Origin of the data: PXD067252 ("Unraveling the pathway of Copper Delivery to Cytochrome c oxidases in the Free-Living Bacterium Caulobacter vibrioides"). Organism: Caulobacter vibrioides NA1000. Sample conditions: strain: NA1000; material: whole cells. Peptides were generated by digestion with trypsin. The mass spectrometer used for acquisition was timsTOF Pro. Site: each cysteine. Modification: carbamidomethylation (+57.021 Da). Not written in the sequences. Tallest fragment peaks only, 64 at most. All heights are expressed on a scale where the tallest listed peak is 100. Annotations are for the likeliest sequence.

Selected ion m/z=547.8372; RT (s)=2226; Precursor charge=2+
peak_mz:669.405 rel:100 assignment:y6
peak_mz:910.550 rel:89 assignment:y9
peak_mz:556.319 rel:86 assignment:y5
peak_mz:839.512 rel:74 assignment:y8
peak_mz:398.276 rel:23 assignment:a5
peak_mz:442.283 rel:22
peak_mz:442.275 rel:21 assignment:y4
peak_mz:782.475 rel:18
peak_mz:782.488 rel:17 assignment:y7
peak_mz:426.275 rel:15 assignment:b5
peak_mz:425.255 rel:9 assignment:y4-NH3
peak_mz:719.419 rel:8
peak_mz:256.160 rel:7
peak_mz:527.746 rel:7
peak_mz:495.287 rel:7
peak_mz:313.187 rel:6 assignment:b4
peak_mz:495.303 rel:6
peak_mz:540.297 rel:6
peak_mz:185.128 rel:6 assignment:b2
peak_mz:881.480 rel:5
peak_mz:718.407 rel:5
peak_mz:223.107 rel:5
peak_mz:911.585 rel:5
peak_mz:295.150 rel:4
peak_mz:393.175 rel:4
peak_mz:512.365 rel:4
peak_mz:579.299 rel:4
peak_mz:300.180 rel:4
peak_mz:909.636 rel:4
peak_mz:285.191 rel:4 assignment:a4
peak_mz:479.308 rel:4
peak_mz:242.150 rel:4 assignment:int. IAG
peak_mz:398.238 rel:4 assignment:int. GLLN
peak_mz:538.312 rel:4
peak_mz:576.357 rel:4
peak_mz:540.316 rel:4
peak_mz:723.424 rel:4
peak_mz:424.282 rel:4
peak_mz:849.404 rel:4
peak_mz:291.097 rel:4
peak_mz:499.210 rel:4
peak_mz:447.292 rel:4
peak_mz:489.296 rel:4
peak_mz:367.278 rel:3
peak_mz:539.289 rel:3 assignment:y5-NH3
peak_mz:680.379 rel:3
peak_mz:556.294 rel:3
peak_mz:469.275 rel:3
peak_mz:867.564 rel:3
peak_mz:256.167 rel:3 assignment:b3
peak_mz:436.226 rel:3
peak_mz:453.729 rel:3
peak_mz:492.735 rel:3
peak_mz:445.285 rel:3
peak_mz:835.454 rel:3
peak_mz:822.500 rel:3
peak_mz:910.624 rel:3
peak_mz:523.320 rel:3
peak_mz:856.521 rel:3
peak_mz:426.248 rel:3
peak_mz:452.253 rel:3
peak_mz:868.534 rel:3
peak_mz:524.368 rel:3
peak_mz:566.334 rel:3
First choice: AIAGLLNPVAR (prob. 0.99)
PTMs: none
Calculated monoisotopic mass: 1093.6608 Da
Share of listed intensity explained: 67%
Protein: Conserved hypothetical membrane protein (CCNA_00751, A0A0H3C6I9)
Location: 322-332
Neutral mass: 1093.660 Da
Residues whose order the peaks leave open: A1-I2, P8-R11